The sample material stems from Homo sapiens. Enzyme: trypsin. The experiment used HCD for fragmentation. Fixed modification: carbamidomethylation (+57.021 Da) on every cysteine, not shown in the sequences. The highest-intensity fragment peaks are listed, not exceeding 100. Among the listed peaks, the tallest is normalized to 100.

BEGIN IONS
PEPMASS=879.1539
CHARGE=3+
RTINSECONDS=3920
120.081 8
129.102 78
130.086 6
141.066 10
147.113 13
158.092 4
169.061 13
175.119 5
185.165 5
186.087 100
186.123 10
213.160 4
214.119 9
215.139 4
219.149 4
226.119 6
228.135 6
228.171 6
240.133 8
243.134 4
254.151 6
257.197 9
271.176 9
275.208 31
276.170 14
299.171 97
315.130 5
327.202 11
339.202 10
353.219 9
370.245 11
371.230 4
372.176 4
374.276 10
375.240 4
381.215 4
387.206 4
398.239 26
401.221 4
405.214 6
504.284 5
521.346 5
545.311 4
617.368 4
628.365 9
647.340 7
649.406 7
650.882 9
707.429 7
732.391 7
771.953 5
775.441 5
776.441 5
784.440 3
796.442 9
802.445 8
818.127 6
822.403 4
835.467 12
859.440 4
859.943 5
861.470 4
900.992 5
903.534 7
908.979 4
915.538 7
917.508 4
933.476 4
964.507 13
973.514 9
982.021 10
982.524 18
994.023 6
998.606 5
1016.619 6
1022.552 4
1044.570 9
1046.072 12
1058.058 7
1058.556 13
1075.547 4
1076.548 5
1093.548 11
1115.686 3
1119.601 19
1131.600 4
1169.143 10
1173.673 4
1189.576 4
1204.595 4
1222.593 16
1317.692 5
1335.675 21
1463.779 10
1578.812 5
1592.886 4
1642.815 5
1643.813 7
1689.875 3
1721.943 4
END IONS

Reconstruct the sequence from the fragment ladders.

The precursor sits at m/z 879.1539 with charge 3+, so the neutral mass is 2634.440 Da.

Reading from the C-terminal end, the y series starts at water plus a proton (19.018):
y1 147.113: +128.095 = K
y2 275.208: +128.095 = K
y3 374.276: +99.068 = V
y4 521.346: +147.070 = F
y5 649.406: +128.060 = Q
y? 835.467: +186.061 = a gap that may be W, or A + D, or E + G (this step gives no order)
y? 964.507: +129.040 = E
y? 1093.548: +129.041 = E
y? 1222.593: +129.045 = E
y? 1335.675: +113.082 = L/I
y? 1463.779: +128.104 = K
Delta mass, final y ion to intact peptide (MH+): 1171.67 = a gap of unknown composition

Here is the b series, read from the N-terminus and starting from a proton (1.007):
b2 186.087: +185.080 = a gap that may be A + N, or G + Q (this step gives no order)
b3 299.171: +113.084 = L/I
b4 398.239: +99.068 = V
b5 545.311: +147.072 = F
b7 802.445: +257.134 = a gap that may be A + W, or E + K, or R + T (this step gives no order)
b8 915.538: +113.093 = L/I
b9 1044.570: +129.032 = E

From b 1044.570, y 1463.779 and the neutral mass: 128.11 = K

Putting the steps together: [185.080 Da]LVF[257.134 Da]LEKKLEEE[186.061 Da]QFVKK. This is not a full sequence. Any L could be I.

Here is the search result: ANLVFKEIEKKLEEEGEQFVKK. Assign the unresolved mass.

Gap 185.080 -> AN (185.080)
Gap 257.134 -> KE (257.138)
Gap 186.061 -> GE (186.064)
The whole peptide comes to 2634.427 Da, against 2634.440 measured.

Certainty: 0.99
Peak annotations: y1 +K = 147.113; y2 +K = 275.208; y3 +V = 374.276; y4 +F = 521.346; y5 +Q = 649.406; y7 +GE = 835.467; y8 +E = 964.507; y9 +E = 1093.548; y10 +E = 1222.593; y11 +L = 1335.675; y12 +K = 1463.779; y12 2+ = 732.391; y13 2+ +K = 796.442; y15 2+ +IE = 917.508; y16 2+ +E = 982.021; y17 2+ +K = 1046.072; y18 2+ +F = 1119.601; y19 2+ +V = 1169.143; b2 +AN = 186.087; b3 +L = 299.171; b4 +V = 398.239; b5 +F = 545.311; b7 +KE = 802.445; b8 +I = 915.538; b9 +E = 1044.570; b11 2+ +KK = 650.882; b12 2+ +L = 707.429; b13 2+ +E = 771.953; b15 2+ +EE = 900.992; b17 2+ +GE = 994.023; b18 2+ +Q = 1058.058; b19 2+ +F = 1131.600; y1-H2O = 129.102; y1-NH3 = 130.086; y2-H2O = 257.197; y9-H2O = 1075.547; y10-H2O = 1204.595; y11-H2O = 1317.692; y15-NH3 2+ = 908.979; y16-NH3 2+ = 973.514; b2-NH3 = 169.061; b4-NH3 = 381.215; b7-H2O = 784.440; a2 = 158.092; a3 = 271.176; a4 = 370.245; int. LV-CO = 185.165; int. LV = 213.160; int. EI-CO = 215.139; int. NL = 228.135; int. VK = 228.171; int. EI = 243.134; int. FK = 276.170; int. GEQ = 315.130; int. NLV = 327.202; int. KEI-H2O = 353.219; int. KEI = 371.230; int. EIE = 372.176; int. VFK = 375.240; int. FKE-H2O = 387.206; int. FKE = 405.214; int. VFKE = 504.284; immonium F = 120.081; y16 2+ isotope = 982.524; b18 2+ isotope = 1058.556; y9-H2O isotope = 1076.548